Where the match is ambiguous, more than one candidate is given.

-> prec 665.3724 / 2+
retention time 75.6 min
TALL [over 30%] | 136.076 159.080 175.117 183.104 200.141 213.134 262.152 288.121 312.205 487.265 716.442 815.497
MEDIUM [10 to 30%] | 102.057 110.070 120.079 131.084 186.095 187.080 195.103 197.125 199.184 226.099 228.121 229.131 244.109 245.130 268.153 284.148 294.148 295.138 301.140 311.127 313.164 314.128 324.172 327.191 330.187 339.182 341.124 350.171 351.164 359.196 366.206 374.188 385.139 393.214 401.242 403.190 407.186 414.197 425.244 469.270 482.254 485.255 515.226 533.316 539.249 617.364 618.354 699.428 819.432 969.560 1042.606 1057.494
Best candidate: TGENLVVLLESR, 99%
Chemical formula: C57H100N16O20
Calculated monoisotopic mass: 1328.7300 Da
Precursor mass error: +0.2 ppm
Explained intensity: 27%
Bond coverage: 6 of 11
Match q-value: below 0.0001
Protein: Small ribosomal subunit protein uS4 (rpsD, Q8NSV4)
Residues: 81-92
Protein's organism: Corynebacterium glutamicum
Residues the ladder does not order: T1-E3, N4-L5, L8-E10
Ion assignments:
- 102.057: E immonium
- 175.117: y_1
- 262.152: y_2
- 288.121: b_3
- 385.139: b_4-17
- 414.197: internal GENL
- 617.364: y_5
- 716.442: y_6
- 815.497: y_7
- 1042.606: y_9

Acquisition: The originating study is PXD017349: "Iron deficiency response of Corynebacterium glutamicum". Sample origin: Corynebacterium glutamicum ATCC 13032. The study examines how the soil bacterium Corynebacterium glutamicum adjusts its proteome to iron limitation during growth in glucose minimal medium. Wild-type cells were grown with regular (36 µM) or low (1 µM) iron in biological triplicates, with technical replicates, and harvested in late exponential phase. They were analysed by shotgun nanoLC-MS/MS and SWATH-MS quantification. Sample conditions: strain: ATCC 13032; genotype: wild type; material: cells; medium: glucose minimal medium; time: late exponential phase; treatment: regular iron; dose: 36 µM iron. Proteins were proteolysed with trypsin. Spectra were acquired on TripleTOF 6600.